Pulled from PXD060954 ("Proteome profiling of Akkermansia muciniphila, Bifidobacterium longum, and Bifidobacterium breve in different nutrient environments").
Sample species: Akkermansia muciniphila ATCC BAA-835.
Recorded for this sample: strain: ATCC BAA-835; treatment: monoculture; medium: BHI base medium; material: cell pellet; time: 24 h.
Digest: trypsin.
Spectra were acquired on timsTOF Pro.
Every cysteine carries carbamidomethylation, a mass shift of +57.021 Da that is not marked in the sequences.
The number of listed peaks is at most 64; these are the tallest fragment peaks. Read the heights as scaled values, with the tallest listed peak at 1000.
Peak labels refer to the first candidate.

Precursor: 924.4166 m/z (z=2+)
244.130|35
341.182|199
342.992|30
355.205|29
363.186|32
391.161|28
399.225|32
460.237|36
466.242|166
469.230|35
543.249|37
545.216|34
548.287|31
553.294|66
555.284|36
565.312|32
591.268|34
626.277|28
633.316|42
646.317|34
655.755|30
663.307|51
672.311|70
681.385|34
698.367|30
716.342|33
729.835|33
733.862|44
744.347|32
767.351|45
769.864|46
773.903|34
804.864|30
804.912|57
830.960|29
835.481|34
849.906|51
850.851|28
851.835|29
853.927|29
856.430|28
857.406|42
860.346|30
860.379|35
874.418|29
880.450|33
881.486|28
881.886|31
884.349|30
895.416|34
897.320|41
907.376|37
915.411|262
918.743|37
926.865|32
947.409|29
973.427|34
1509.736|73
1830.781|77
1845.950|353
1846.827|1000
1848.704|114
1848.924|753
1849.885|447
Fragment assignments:
391.161  b3
466.242  y3
548.287  y4-17
565.312  y4
663.307  y10-18^2+
672.311  y10^2+
857.406  y6
860.379  y13^2+
915.411  precursor-18^2+
973.427  b8-18
Suggested sequence: QFDNPLM[+15.9949]EEYVYQR - high
Molecular formula: C82H118N20O27S | Calculated mass: 1846.8196 Da | Intensity explained: 14% | Bonds covered: 6 of 13 | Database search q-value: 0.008 | Protein match: Lipid A biosynthesis acyltransferase (Amuc_1541, B2ULH5) | Location: 141-154 | Taxon: Akkermansia muciniphila | Order not shown by the fragments: F2-D3, P5-E8, E9-Y10, Y12-R14